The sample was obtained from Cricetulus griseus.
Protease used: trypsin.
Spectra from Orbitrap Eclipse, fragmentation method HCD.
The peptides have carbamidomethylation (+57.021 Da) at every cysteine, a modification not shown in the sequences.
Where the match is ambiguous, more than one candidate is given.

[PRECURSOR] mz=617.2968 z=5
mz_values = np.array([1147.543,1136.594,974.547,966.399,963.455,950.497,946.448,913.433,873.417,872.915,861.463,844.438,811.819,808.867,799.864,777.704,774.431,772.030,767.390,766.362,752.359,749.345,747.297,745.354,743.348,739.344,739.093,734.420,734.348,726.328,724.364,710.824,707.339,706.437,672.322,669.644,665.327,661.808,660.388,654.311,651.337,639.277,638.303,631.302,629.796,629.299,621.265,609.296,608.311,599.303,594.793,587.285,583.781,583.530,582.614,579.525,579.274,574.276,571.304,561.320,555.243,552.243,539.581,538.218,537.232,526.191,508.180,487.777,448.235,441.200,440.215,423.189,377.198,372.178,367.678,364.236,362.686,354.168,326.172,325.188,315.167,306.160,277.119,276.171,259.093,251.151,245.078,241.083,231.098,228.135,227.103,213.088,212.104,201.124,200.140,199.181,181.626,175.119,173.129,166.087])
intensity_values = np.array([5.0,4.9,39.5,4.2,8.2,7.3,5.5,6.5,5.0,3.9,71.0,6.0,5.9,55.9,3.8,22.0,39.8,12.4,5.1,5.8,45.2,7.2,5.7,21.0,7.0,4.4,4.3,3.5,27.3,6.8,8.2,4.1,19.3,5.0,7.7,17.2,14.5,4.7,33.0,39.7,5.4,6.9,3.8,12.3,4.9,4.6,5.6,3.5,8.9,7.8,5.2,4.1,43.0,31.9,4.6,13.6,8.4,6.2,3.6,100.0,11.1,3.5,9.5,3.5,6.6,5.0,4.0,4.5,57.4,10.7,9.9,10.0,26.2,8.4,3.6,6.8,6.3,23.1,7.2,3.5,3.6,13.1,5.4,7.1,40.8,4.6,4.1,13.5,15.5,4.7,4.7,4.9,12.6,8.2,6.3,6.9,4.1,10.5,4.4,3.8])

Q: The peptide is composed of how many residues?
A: The peptide is 26 residues long.

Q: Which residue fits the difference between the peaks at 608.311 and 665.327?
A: The observed gap, 57.016, agrees with the residue mass of glycine (G), 57.021.

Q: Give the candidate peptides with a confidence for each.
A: ILHEDGSPNLDFKPEDQPHFDIKDEF - very strong, 99%

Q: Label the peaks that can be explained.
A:
y13^2 808.867
b7 752.359
b7-H2O 734.348
y19^3 777.704
y18^3 745.354
y17^3 707.339
y16^3 669.644
b6 665.327
y15^3 631.302
PNLD internal 440.215
y13^3 539.581
b5 608.311
b9 963.455
a7 724.364
y5^2 326.172
a2 199.181
b3 364.236
y7 913.433
y9^2 574.276
y6 766.362
y15^2 946.448
y2-H2O 277.119
y5 651.337
y14^2 13C 873.417
y9 1147.543
y10-NH3^2 629.796
y10-H2O^2 629.299
b11-H2O^2 587.285
y14^2 872.915
y1 166.087
y13-H2O^2 799.864
y10^2 638.303
b7-H2O^2 367.678
PNL internal 325.188
Probably mixed in: EELSNVLAAMR, 2+, precursor 616.82. Ions: y1 175.119, b2 259.093, y2 306.160, b3 372.178, y3 377.198, y4 448.235, y5 561.320, y6 660.388, b6 672.322, y7 774.431, y8 861.463, y9 974.547